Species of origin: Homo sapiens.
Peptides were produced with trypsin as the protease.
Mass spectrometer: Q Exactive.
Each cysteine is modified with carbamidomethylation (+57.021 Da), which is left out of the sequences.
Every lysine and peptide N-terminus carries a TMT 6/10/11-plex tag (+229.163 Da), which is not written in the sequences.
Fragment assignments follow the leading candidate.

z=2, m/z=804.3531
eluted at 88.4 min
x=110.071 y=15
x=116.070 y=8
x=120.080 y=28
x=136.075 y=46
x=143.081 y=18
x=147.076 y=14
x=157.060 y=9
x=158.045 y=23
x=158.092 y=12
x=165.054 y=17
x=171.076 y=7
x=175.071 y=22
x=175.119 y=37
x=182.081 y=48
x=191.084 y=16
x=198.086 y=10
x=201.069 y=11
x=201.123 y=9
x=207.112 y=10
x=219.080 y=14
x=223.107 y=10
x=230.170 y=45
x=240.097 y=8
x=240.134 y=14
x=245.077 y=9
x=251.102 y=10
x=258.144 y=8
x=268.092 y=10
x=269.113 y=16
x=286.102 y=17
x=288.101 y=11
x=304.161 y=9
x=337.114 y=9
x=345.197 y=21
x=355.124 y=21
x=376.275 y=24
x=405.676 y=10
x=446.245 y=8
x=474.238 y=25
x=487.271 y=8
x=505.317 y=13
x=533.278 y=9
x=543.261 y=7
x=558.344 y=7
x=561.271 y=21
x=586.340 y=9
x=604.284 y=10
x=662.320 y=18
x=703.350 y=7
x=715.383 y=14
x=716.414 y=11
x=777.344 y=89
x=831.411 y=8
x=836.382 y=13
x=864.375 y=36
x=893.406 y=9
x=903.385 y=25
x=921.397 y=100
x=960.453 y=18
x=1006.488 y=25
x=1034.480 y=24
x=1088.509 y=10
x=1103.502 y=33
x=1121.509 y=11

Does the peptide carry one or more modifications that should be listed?
No.

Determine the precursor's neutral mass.
Neutral mass = 2 × (m/z − 1.00728) = 1606.692 Da.

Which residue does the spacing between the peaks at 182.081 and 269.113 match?
The observed gap, 87.032, agrees with the residue mass of serine (S), 87.032.

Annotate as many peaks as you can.
136.075 is imm. Y, 147.076 is internal-SS-CO, 157.060 is internal-SS-H2O, 175.071 is internal-SS, 182.081 is y1, 191.084 is internal-SM-CO, 201.069 is internal-SM-H2O, 201.123 is internal-LS, 219.080 is internal-SM, 230.170 is tag ion, 240.134 is internal-SGL-H2O, 251.102 is y2-H2O, 258.144 is internal-SGL, 269.113 is y2, 345.197 is b1, 446.245 is a2, 474.238 is b2, 533.278 is a3, 543.261 is b3-H2O, 561.271 is b3, 662.320 is b4, 777.344 is b5, 836.382 is a6, 864.375 is b6, 893.406 is a7, 903.385 is b7-H2O, 921.397 is b7, 1006.488 is a8, 1034.480 is b8, 1103.502 is b9-H2O, 1121.509 is b9

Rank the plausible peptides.
DESTDSGLSMSSY
Probability: 99%
Runners-up: none found

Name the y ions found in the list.
y1 and y2.

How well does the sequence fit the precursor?
That is an error of +2.8 ppm, since the calculated m/z is 804.3508.